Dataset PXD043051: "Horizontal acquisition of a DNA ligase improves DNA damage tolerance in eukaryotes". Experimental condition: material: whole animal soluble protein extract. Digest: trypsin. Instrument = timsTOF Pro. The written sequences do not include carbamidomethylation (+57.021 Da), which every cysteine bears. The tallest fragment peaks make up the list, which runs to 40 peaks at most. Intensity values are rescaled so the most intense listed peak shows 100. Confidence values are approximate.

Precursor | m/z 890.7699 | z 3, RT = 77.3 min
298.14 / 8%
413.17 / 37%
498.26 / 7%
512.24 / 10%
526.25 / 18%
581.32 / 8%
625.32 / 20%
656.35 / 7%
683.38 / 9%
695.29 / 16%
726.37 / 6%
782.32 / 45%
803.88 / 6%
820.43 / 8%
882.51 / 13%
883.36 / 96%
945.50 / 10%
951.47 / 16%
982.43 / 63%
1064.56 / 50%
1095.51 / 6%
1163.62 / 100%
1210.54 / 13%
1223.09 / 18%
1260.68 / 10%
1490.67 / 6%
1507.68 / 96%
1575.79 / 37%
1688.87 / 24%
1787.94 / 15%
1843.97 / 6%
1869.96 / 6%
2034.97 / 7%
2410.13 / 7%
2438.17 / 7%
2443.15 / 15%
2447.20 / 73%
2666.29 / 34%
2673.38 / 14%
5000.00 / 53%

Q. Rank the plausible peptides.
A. NILADGHVMIVPAEDIVTSDCCIK
Confidence in the match: 0.99
Runners-up: none close

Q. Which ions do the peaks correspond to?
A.
695.29	y5+
782.32	y6+
883.36	y7+
982.43	y8+
1095.51	y9+
1210.54	y10+
1507.68	y13+
803.88	y14++
2443.15	y22+
820.43	b8+
951.47	b9+
1064.56	b10+
1163.62	b11+
1260.68	b12+
1575.79	b15+
1688.87	b16+
1787.94	b17+
298.14	internal-PAE
413.17	internal-PAED
526.25	internal-PAEDI
625.32	internal-PAEDIV